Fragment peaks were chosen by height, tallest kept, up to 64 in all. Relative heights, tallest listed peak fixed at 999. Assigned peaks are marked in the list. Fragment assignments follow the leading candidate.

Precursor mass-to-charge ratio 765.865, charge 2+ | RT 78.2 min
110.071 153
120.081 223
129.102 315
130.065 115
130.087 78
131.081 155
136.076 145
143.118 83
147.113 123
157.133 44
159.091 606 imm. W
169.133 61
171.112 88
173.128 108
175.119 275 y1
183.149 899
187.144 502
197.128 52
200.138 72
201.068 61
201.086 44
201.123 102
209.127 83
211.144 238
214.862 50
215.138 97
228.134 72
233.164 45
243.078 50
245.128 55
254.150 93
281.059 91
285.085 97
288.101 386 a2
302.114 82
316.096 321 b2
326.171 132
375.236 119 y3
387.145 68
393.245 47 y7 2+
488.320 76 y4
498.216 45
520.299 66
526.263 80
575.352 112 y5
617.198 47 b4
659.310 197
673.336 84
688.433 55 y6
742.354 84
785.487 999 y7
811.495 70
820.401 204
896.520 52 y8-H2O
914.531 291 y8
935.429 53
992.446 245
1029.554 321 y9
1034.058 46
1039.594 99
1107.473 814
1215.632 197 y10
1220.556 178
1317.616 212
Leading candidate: SC(nem)WDEPLSITVR (confident)
Mods: N-ethylmaleimide on C2
Calculated monoisotopic mass: 1529.7184 Da
Intensity explained: 35%
Backbone bonds with an ion: 9 of 11
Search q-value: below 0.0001
Precursor neutral mass: 1529.715 Da
Residues whose order the peaks leave open: S1-C2, T10-V11
Further peaks fit a co-eluting peptide: TIPIDGDFFSYTR/2 at m/z 766.37, with 215.138: b2, 526.263: y4, 820.401: y6, 935.429: y7, 992.446: y8, 1107.473: y9, 1220.556: y10, 1317.616: y11

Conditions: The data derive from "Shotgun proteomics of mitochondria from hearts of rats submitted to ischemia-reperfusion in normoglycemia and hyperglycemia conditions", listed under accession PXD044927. The sample is from Rattus norvegicus. Mitochondria isolated from perfused hearts; proteins briefly run into SDS-PAGE, single band excised, trypsin digested; label-free LC-MS/MS on Q Exactive HF. Sample details: material: cardiac mitochondria; treatment: ex vivo ischemia-reperfusion; medium: hyperglycemic Krebs-Henseleit buffer. The digestion used trypsin. These spectra were measured on Q Exactive HF.